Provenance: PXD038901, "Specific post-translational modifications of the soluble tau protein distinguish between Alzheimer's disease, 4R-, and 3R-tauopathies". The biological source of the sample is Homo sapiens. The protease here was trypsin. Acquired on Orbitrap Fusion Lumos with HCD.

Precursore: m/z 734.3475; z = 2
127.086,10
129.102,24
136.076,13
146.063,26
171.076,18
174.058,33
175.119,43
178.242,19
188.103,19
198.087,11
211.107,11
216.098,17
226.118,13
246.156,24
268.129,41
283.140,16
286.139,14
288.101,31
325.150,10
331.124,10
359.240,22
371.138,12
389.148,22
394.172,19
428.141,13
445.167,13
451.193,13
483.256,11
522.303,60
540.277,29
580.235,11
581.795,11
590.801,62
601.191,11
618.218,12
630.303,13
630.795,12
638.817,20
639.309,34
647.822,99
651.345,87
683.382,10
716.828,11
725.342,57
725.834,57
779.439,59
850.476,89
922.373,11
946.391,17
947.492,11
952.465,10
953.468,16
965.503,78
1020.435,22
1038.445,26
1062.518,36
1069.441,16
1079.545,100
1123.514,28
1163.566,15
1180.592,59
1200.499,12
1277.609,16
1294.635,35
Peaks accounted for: 136.076 -> immonium Y, 146.063 -> a1, 174.058 -> b1, 175.119 -> y1, 188.103 -> int(NT-CO), 198.087 -> int(NT-H2O), 216.098 -> int(NT), 246.156 -> y2, 288.101 -> b2, 331.124 -> int(TND), 359.240 -> y3, 371.138 -> b3-H2O, 389.148 -> b3, 445.167 -> int(NTND), 483.256 -> y8++, 522.303 -> y4, 540.277 -> y9++, 581.795 -> y10-H2O++, 590.801 -> y10++, 601.191 -> b5-NH3, 618.218 -> b5, 638.817 -> y11-H2O++, 639.309 -> y11-NH3++, 647.822 -> y11++, 651.345 -> y5, 725.342 -> parent-H2O++, 725.834 -> parent-NH3++, 779.439 -> y6, 850.476 -> y7, 946.391 -> b8, 947.492 -> y8-H2O, 965.503 -> y8, 1062.518 -> y9-NH3, 1079.545 -> y9, 1163.566 -> y10-NH3, 1180.592 -> y10, 1277.609 -> y11-NH3, 1294.635 -> y11
Peptide: [Acetyl]-MNTNDAKEYLAR 0.99
Calculated monoisotopic mass: 1466.6824 Da
Observed mass: 1466.680 Da
Residues whose order the peaks leave open: none